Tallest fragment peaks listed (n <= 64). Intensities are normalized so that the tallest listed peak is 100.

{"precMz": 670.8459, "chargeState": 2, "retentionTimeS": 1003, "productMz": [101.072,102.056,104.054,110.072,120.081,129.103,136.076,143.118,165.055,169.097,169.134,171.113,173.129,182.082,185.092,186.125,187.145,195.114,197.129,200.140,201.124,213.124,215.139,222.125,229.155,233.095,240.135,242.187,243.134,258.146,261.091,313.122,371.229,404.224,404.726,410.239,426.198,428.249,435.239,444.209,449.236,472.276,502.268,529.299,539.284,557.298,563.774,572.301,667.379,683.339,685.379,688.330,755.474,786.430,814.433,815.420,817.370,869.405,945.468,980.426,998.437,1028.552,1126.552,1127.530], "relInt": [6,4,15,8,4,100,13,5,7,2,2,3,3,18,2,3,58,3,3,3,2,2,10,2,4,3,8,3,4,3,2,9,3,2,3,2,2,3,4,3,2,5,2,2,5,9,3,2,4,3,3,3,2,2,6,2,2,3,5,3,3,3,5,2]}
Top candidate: TLKEGEKLEMY - 99%
PTMs: none
Calculated mass: 1339.6694 Da
Precursor mass error: +5.9 ppm
Matched intensity: 42%
Backbone bonds with an ion: 8 of 10
Protein: Large ribosomal subunit protein uL23 (rplW, A0A0K2G9I7)
Annotated peaks:
| m/z | ion |
|---|---|
| 187.145 | a2 |
| 182.082 | y1 |
| 104.054 | imm. M |
| 136.076 | imm. Y |
| 215.139 | b2 |
| 313.122 | y2 |
| 1126.552 | y9 |
| 472.276 | b4 |
| 102.056 | imm. E |
| 869.405 | y7 |
| 683.339 | y5 |
| 563.774 | y9 2+ |
| 444.209 | int KEGE |
| 197.129 | b2-H2O |
| 1028.552 | b9 |
| 998.437 | y8 |
| 980.426 | y8-H2O |
| 428.249 | int LKEG |
| 371.229 | int LKE |
| 529.299 | b5 |
| 502.268 | int KLEM |
| 426.198 | y7-H2O 2+ |
| 786.430 | b7 |

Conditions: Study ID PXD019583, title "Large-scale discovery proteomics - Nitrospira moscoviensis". The sample originates from Nitrospira moscoviensis. Conditions of this sample: strain: M-1; genome: NZ_CP011801.1; material: cells; medium: NOB mineral salts medium with nitrite; setting: membrane bioreactor, steady state; extract: membrane protein fraction (DDM solubilised). Digested with chymotrypsin. Mass spectrometer: Q Exactive.